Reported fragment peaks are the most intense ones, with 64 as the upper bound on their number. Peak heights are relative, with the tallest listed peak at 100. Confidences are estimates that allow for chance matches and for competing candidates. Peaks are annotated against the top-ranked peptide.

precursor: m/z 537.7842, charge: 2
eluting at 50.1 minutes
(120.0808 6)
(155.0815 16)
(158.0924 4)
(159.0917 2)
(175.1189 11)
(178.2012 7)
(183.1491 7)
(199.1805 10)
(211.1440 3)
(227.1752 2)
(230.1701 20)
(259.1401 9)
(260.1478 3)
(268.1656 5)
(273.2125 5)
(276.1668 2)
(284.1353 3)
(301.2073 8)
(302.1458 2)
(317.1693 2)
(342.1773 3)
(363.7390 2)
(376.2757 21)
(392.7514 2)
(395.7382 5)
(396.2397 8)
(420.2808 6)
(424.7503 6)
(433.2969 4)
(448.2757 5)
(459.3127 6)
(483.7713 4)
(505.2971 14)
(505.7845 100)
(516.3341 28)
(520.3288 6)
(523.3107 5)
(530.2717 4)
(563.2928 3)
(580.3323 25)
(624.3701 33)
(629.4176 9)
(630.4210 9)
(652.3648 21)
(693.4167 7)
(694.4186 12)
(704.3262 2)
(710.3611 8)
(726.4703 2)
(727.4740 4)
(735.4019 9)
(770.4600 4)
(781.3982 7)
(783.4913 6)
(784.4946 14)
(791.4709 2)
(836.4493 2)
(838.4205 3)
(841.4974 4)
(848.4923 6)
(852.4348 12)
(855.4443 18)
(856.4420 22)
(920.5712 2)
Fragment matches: 175.1189 y1+ +R; 276.1668 y2+ +T; 301.2073 b1+ +[+229.1629]-A; 448.2757 b2+ +F; 505.2971 b3+ +G; 652.3648 b4+ +F; 158.0924 y1-NH3+; 259.1401 y2-NH3+; 563.2928 y5-CH4SO+; 710.3611 y6-CH4SO+; 735.4019 b5-CH4SO+; 836.4493 b6-CH4SO+; 273.2125 a1+; 420.2808 a2+; 624.3701 a4+; 505.7845 precursor-CH4SO++; 120.0808 Imm-F; 230.1701 cleaved tag
Peptide: [+229.1629]-AFGFM[+15.9949]TR (high)
Chemical formula: C46[13C]4H76N11[15N]O12S | Mass error: +0.7 ppm | Intensity explained: 44% | Cleavages seen: 6 of 6 | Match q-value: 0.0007 | From protein: Pterin-4-alpha-carbinolamine dehydratase (Pcbd1, P61458) | Protein's organism: Mus musculus | Neutral mass: 1073.554 Da

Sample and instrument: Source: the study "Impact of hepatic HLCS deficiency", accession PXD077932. organism=Mus musculus. The sample: run type: fraction series; material: liver; genotype: Hlcs floxed; time: 24 h fasted; tmt mix: eGFP-injected control and iCre-injected Hlcs liver knockout; fraction: 9. Digested with trypsin. The instrument in this experiment was Orbitrap Fusion Lumos; ions were fragmented by HCD.